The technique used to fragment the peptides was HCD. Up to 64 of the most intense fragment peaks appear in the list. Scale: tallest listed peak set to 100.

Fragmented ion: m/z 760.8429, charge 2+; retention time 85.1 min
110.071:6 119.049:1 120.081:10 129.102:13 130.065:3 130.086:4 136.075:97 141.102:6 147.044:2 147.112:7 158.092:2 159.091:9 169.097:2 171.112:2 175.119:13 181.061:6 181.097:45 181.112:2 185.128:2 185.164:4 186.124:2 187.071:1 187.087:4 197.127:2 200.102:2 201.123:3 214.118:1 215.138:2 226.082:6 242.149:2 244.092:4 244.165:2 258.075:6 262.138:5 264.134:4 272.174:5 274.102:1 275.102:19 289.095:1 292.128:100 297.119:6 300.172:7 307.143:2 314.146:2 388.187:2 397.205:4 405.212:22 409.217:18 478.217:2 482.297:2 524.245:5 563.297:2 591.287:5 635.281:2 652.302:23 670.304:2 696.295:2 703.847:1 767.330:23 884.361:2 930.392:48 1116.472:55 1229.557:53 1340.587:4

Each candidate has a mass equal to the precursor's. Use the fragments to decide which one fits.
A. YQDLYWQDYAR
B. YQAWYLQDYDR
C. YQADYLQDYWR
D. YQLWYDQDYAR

Answer D: YQLWYDQDYAR. b and y ions matched to peaks: 6 for A, 4 for B, 3 for C and 11 for D.

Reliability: 0.99
Annotation: imm(Y) 136.075, y1-NH3 158.092, imm(W) 159.091, y1 175.119, internal-QL 242.149, internal-DQ 244.092, a2 264.134, internal-LW-CO 272.174, b2-NH3 275.102, b2 292.128, internal-LW 300.172, b3-NH3 388.187, b3 405.212, y3 409.217, y4 524.245, a4 563.297, b4 591.287, y5-NH3 635.281, y5 652.302, y10-H2O++ 670.304, y6 767.330, y7 930.392, y8 1116.472, y9 1229.557, y10-NH3 1340.587